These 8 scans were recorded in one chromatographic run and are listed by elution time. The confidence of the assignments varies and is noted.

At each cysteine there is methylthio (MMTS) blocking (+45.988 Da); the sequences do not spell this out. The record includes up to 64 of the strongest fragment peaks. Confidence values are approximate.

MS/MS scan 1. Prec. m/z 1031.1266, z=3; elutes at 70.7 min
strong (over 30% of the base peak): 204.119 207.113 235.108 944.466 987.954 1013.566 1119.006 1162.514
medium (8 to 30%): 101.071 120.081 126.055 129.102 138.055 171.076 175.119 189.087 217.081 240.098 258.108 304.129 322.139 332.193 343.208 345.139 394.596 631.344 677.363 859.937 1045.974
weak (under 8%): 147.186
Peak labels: 332.193: y3 | 631.344: y6 | 944.466: y9 | 987.954: y18++ | 1119.006: y20++ | 1162.514: y21++ | 235.108: b2 | 322.139: b3 | 129.102: y1-H2O | 304.129: b3-H2O | 207.113: a2 | 171.076: internal ST-H2O | 189.087: internal ST | 217.081: internal SE | 240.098: internal EQ-H2O | 258.108: internal EQ | 345.139: internal SEQ | 101.071: Imm-Q | 120.081: Imm-F
Suggested sequence: SFSTSEQSFDTEDDQQSVKPTDEGLQGK at M+1
Confidence: 0.90
Share of listed intensity explained: 72%; Cleavages seen: 8 of 27; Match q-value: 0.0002; Protein's organism: Gallus gallus; Observed mass: 3090.358 Da (M+1 peak)

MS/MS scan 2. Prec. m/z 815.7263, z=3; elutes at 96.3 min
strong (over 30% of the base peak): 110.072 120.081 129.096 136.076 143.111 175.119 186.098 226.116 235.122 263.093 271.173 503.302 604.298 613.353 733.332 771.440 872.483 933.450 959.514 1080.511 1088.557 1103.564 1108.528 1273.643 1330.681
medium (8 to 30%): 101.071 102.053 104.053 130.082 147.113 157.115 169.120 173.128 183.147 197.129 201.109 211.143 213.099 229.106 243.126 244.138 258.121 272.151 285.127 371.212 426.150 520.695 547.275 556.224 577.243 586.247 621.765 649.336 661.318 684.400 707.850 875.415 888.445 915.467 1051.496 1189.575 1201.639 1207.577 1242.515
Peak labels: 175.119: y1 | 684.400: y6 | 771.440: y7 | 872.483: y8 | 959.514: y9 | 1088.557: y10 | 1201.639: y11 | 1051.496: y19++ | 211.143: b2 | 586.247: b10++ | 1242.515: b11 | 621.765: b11++ | 577.243: b10-H2O++ | 183.147: a2 | 102.053: Imm-E | 104.053: Imm-M | 110.072: Imm-H | 120.081: Imm-F
Suggested sequence: IPMDDFHNNSALESTSAPVLER at M+2
Confidence: 0.90
Share of listed intensity explained: 28%; Cleavages seen: 10 of 21; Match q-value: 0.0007; Protein's organism: Gallus gallus; Observed mass: 2444.157 Da (M+2 peak)

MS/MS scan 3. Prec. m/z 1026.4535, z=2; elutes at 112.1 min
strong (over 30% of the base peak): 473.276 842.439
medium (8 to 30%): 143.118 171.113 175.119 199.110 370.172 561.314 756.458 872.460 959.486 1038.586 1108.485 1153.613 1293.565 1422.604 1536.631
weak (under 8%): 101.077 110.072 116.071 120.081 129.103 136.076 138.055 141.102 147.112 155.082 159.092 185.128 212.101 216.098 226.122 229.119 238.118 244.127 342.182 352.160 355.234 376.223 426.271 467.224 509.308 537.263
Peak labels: 175.119: y1 | 561.314: y4 | 872.460: y7 | 959.486: y8 | 1108.485: y9 | 1293.565: y11 | 1422.604: y12 | 1536.631: y13 | 171.113: b2 | 143.118: a2 | 159.092: Imm-W
Suggested sequence: AVESQNEGQCSPVDSLWR at M+1
Confidence: 0.99
Share of listed intensity explained: 33%; Cleavages seen: 9 of 17; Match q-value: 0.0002; Protein's organism: Gallus gallus; Observed mass: 2050.892 Da (M+1 peak)

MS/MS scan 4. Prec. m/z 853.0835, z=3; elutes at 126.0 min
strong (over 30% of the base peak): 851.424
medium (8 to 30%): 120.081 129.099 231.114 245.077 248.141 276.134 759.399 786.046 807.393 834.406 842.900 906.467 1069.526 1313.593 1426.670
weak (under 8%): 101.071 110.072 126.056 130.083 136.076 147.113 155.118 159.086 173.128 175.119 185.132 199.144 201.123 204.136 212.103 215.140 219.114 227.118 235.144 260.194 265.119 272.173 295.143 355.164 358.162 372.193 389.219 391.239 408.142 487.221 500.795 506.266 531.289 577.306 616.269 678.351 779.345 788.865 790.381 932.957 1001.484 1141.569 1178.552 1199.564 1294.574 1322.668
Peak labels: 147.113: y1 | 260.194: y2 | 391.239: y3 | 506.266: y4 | 577.306: y5 | 678.351: y6 | 807.393: y7 | 906.467: y8 | 1069.526: y9 | 1313.593: y11 | 1426.670: y12 | 842.900: y14-H2O++ | 227.118: b4-NH3++ | 358.162: internal IDE | 408.142: internal DEY | 110.072: Imm-H | 120.081: Imm-F | 136.076: Imm-Y
Suggested sequence: HGFKDLRQ(deam)FIDEYVETADMLK at M+1
Confidence: 0.65
Other candidates: HGFKDLRQFIDEYVETADMLK at M+2 0.25
Deamidation and a 13C precursor both add about 1 Da.
Protein's organism: Gallus gallus; Observed mass: 2556.229 Da (M+1 peak)

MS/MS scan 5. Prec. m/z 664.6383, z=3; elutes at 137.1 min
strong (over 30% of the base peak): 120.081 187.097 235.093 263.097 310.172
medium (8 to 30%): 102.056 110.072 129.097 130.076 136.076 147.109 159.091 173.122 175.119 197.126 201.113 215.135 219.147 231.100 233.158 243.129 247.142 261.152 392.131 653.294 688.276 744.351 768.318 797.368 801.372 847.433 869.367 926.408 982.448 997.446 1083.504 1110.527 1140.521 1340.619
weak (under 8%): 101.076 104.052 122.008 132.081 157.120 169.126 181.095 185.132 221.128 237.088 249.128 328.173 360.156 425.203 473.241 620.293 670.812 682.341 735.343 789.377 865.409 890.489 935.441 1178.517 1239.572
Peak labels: 310.172: y2 | 425.203: y3 | 682.341: y5 | 797.368: y6 | 926.408: y7 | 997.446: y8 | 1110.527: y9 | 1239.572: y10 | 620.293: y10++ | 1340.619: y11 | 670.812: y11++ | 744.351: y12++ | 865.409: y14++ | 392.131: b3 | 735.343: y12-H2O++ | 122.008: a1 | 235.093: a2 | 102.056: Imm-E | 120.081: Imm-F | 136.076: Imm-Y
Suggested sequence: CLELFTELAEDKEN(deam)YK
Confidence: 0.99
Share of listed intensity explained: 41%; Cleavages seen: 12 of 15; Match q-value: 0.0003; Observed mass: 1990.893 Da

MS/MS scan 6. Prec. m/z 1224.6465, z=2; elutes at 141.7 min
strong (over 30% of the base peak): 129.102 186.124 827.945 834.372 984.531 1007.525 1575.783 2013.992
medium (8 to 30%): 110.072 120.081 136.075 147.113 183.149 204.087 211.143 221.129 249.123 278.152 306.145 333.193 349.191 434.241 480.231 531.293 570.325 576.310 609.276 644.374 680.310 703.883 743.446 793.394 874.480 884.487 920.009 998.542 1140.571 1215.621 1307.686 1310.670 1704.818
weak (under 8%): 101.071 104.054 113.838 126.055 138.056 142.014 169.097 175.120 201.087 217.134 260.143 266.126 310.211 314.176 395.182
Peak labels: 147.113: y1 | 278.152: y2 | 349.191: y3 | 480.231: y4 | 609.276: y5 | 680.310: y6 | 793.394: y7 | 1140.571: y10 | 1310.670: y12 | 1575.783: y14 | 1704.818: y15 | 1007.525: y18++ | 249.123: b2 | 306.145: b3 | 434.241: b4 | 531.293: b5 | 644.374: b6 | 743.446: b7 | 1307.686: b12 | 827.945: b15++ | 884.487: b16++ | 920.009: b17++ | 984.531: b18++ | 129.102: y1-H2O | 260.143: y2-H2O | 221.129: a2 | 1215.621: parent-NH3++ | 183.149: internal PI-CO | 186.124: internal GK | 201.087: internal AE | 211.143: internal PI | 266.126: internal HQ | 310.211: internal PIV | 333.193: internal FGK | 576.310: internal PIVEH | 101.071: Imm-Q | 104.054: Imm-M | 110.072: Imm-H | 120.081: Imm-F
Suggested sequence: TFGKPIVEHQAVSFLLAEMAMK at M+1
Confidence: 0.99
Share of listed intensity explained: 81%; Cleavages seen: 16 of 21; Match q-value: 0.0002; Observed mass: 2447.278 Da (M+1 peak)

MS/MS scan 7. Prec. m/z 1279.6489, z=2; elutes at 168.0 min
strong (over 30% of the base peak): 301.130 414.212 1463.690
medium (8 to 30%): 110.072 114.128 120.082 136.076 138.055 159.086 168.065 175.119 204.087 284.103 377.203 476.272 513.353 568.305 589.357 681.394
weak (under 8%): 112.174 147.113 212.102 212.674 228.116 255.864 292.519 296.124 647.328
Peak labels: 147.113: y1 | 377.203: y3 | 476.272: y4 | 589.357: y5 | 301.130: b2 | 414.212: b3 | 110.072: Imm-H | 120.082: Imm-F | 136.076: Imm-Y
Suggested sequence: YHLPQSAALIYDSFAQYLVTEK at M+1
Confidence: 0.80
Other candidates: YHLPQ(deam)SAALIYDSFAQYLVTEK 0.05
Deamidation and a 13C precursor both add about 1 Da.
Protein's organism: Gallus gallus; Observed mass: 2557.283 Da (M+1 peak)

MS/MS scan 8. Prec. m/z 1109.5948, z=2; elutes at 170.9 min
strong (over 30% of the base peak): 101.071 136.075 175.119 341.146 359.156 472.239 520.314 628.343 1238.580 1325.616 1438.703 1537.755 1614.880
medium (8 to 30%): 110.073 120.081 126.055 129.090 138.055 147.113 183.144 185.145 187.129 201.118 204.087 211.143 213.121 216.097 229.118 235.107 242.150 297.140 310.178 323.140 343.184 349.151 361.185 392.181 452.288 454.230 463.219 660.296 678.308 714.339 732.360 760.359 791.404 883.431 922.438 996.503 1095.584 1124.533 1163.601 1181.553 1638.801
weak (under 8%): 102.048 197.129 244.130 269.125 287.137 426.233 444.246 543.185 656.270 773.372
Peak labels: 147.113: y1 | 310.178: y2 | 520.314: y4 | 1163.601: y10 | 1614.880: y14 | 359.156: b3 | 472.239: b4 | 341.146: b3-H2O | 454.230: b4-H2O | 444.246: a4 | 452.288: internal PILQ | 101.071: Imm-Q | 136.075: Imm-Y
Suggested sequence: ETQIMPILQGMNELVPIYK at M+1
Confidence: 0.80
Observed mass: 2217.175 Da (M+1 peak)

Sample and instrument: Material from Gallus gallus was analysed. The study asks how chicken astrovirus infection, linked to white chick syndrome, changes the spleen proteome. Twenty-one-day-old specific-pathogen-free White Leghorn chickens were orally infected with the virus or given PBS, and spleens taken 4 days later were compared by label-free quantitative proteomics and integrated with earlier RNA-seq data. Sample details: strain: specific-pathogen-free White Leghorn; material: spleen; time: 4 days post-infection. Proteolytic enzyme: trypsin. These spectra were measured on Q Exactive.